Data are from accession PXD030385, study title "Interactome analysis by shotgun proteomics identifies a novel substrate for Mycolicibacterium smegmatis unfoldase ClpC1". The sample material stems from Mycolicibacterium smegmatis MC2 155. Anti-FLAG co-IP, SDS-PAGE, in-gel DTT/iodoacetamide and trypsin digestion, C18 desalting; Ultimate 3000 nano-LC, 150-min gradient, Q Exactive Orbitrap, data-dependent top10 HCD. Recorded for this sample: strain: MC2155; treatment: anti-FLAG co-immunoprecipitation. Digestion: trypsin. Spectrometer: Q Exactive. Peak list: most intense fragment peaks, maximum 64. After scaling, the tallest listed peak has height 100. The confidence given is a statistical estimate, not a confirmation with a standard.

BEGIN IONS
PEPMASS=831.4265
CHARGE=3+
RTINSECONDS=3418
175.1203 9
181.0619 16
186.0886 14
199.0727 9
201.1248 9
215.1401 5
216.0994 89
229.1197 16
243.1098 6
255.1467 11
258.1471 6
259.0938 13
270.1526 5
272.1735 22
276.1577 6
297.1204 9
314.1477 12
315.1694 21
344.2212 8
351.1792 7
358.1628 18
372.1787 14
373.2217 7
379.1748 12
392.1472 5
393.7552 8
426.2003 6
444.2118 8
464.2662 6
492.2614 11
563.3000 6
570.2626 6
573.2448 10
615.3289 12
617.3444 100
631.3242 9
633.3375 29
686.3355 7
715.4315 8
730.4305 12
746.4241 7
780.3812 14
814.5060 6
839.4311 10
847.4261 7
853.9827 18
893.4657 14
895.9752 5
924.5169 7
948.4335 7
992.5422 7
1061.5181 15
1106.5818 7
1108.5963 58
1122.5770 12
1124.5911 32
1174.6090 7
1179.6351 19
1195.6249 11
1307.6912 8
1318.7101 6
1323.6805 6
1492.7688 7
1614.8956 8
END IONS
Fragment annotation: -
Candidate: no reliable match
Neutral mass: 2491.258 Da